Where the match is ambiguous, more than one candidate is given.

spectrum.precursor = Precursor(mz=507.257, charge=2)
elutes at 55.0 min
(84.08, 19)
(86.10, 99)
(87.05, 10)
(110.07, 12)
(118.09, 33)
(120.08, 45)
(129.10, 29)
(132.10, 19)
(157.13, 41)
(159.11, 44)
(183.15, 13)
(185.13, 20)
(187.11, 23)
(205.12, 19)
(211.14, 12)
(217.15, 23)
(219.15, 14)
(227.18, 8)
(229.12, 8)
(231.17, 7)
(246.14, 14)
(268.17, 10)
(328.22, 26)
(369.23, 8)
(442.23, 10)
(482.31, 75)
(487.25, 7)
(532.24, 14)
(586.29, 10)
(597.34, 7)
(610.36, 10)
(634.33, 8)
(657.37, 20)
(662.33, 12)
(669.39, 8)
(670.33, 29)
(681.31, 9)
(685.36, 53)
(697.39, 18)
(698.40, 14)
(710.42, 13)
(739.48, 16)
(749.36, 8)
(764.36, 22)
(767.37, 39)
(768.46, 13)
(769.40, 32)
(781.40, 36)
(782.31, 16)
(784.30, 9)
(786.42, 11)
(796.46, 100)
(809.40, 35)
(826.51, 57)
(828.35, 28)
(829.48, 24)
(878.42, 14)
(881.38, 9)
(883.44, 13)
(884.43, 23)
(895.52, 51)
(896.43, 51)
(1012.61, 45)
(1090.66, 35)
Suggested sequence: FVDRGSFSV
Match confidence: 99%
Modified residues: none | Calculated mass: 1012.4978 Da | Protein's organism: Homo sapiens | Observed mass: 1012.499 Da
Fragment assignments:
118.09,y1
120.08,immonium F
187.11,y2-18
205.12,y2
219.15,a2
634.33,y6-18
662.33,b6
749.36,y7-18
767.37,y7
781.40,a7
809.40,b7
878.42,b8-18
896.43,b8
Apparently also in the isolation window: SVDKPGIVVV, 2+, precursor 506.81. Ions: y2 217.15, b7 697.39, b8 796.46, y8 826.51, b9 895.52

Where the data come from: Source species: Homo sapiens. Conditions of this sample: run type: fraction series; strain: SK-N-MC expressing HLA-A*02:01; material: cells; health: Ewing sarcoma; treatment: untreated; extract: HLA class I peptides (bb7.2 immunoprecipitation); fraction: 9. The peptides were measured without protease digestion. For these measurements the instrument was Orbitrap Fusion.